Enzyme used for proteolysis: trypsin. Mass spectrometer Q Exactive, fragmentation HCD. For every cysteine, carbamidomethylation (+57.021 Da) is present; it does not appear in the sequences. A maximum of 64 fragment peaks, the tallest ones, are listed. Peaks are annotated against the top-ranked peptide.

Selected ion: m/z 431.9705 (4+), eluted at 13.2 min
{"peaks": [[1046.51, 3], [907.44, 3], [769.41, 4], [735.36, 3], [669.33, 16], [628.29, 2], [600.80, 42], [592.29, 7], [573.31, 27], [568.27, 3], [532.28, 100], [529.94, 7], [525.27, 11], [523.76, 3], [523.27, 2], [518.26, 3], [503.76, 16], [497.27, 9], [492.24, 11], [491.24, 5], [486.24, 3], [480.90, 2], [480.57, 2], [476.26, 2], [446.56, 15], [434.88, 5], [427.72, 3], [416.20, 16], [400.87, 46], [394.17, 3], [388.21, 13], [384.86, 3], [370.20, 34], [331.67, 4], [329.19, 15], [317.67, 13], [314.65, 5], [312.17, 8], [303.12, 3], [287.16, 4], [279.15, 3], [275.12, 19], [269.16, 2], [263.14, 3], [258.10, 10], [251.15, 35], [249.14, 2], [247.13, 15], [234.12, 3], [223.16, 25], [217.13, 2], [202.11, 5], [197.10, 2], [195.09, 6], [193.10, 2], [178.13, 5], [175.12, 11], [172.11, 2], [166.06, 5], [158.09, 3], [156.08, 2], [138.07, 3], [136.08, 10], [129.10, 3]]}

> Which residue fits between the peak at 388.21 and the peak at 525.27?
Delta = 137.06; match: histidine (H) (residue mass 137.06).

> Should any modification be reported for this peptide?
The answer is no.

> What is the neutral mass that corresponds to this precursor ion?
1723.853 Da, where the mass equals 4 times (m/z − 1.00728).

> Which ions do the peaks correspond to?
175.12 y1 | 329.19 y3 | 476.26 y4 | 573.31 y5 | 287.16 y5^2 | 503.76 y9^2 | 532.28 y10^2 | 600.80 y11^2 | 400.87 y11^3 | 669.33 y12^2 | 446.56 y12^3 | 492.24 y13^3 | 529.94 y14^3 | 251.15 b2 | 388.21 b3 | 525.27 b4 | 263.14 b4^2 | 331.67 b5^2 | 384.86 b10^3 | 158.09 y1-17 | 312.17 y3-17 | 769.41 y7-17 | 1046.51 y10-17 | 523.76 y10-17^2 | 592.29 y11-17^2 | 370.20 b3-18 | 568.27 b10-17^2 | 223.16 a2 | 497.27 a4 | 195.09 internal-HG | 247.13 internal-HH-28 | 275.12 internal-HH | 136.08 Y immonium

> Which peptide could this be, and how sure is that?
* HLHHHGGYGRPFPGR: almost certain, 99%